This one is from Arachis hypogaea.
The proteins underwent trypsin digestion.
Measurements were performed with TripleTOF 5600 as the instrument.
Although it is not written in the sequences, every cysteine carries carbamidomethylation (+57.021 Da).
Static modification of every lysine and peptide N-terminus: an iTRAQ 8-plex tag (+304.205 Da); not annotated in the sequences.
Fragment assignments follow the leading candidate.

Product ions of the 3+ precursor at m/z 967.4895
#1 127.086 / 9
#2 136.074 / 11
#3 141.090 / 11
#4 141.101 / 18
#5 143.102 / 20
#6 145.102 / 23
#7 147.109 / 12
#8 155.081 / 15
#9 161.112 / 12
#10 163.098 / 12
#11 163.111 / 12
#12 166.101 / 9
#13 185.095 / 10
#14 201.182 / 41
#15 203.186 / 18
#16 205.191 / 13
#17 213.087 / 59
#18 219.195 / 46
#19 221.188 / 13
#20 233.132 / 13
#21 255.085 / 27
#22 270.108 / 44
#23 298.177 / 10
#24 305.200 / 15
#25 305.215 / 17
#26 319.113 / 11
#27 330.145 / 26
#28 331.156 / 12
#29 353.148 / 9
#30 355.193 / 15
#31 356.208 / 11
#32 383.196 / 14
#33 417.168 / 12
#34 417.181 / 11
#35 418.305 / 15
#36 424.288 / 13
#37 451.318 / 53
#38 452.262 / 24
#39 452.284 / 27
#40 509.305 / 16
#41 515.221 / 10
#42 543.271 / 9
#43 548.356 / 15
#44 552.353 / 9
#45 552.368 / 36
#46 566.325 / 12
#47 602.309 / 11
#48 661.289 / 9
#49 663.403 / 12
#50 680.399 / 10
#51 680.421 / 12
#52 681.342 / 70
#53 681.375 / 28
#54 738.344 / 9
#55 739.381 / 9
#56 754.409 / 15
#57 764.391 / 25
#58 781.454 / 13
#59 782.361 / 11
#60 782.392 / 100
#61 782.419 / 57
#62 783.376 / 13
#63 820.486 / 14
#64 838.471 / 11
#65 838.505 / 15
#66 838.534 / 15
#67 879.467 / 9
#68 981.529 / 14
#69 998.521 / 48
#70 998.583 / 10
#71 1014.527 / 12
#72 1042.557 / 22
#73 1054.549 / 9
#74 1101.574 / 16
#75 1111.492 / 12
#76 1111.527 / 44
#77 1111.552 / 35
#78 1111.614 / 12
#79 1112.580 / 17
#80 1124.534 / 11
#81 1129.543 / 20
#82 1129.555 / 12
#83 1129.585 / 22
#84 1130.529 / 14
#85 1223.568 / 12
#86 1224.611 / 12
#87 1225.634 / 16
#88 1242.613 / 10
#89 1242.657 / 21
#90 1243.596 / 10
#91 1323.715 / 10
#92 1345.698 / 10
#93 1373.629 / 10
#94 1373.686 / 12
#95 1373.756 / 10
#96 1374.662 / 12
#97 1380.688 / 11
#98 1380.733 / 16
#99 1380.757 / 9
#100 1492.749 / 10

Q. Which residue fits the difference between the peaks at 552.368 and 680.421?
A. Peak-to-peak difference 128.053; matches glutamine (Q), residue mass 128.059.

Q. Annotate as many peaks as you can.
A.
- b5, 782.392
- b4, 681.342
- y1, 451.318
- y6, 998.521
- b8-H2O, 1111.527
- GPD internal, 270.108
- y2, 552.368
- b1, 452.284
- y11++, 764.391
- b8, 1129.543
- whole tag, 305.215
- b2, 509.305
- y5, 838.505
- y5-H2O, 820.486
- a1, 424.288
- b3, 566.325
- b10, 1373.686
- y3, 680.421
- y3-NH3, 663.403
- b9-H2O, 1224.611
- y7, 1111.614
- y10, 1380.688
- immonium Y, 136.074
- b9, 1242.613
- b6, 879.467

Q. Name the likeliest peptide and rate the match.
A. FGGDTPYSLMFGPDICGTQTK
Confidence: 99%

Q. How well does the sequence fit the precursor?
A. The m/z should be 967.4855 in theory, so the error is +4.2 ppm.